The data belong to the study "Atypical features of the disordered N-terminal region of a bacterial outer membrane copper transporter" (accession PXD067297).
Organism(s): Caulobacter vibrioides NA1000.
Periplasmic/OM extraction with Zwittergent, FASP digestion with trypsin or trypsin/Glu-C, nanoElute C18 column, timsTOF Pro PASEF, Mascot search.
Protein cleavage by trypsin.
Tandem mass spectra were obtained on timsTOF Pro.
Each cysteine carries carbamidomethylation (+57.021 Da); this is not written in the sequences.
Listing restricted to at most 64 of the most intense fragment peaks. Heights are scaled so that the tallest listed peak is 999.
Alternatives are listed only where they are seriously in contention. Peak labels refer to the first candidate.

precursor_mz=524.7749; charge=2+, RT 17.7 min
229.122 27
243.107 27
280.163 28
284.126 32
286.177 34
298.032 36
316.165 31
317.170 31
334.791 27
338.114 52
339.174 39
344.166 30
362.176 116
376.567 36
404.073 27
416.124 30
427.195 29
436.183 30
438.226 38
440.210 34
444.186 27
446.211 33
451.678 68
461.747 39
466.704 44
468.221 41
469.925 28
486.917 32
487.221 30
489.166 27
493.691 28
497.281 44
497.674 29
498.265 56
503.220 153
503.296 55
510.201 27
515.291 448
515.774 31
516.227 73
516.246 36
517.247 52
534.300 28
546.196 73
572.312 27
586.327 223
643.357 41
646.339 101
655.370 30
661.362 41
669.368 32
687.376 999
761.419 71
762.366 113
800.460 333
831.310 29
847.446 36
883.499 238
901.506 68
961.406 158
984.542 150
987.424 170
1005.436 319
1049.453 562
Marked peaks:
515.29 y5
586.33 y6 +A
687.38 y7 +T
800.46 y8 +I
901.51 y9 +T
362.18 b3 +M(ox)TI
497.28 y5-H2O
498.27 y5-NH3
669.37 y7-H2O
883.50 y9-H2O
344.17 b3-H2O
516.25 b5-H2O
515.77 precursor-H2O 2+
286.18 internal-ITA
Match: M(ox)TITAPVSGR [high, 99%]
Mods: oxidation on M1
Elemental formula: C43H77N13O15S
Monoisotopic mass: 1047.5383 Da
Error: -2.9 ppm
Backbone bonds with an ion: 5 of 9
Species: Caulobacter vibrioides
Order not shown by the fragments: P6-R10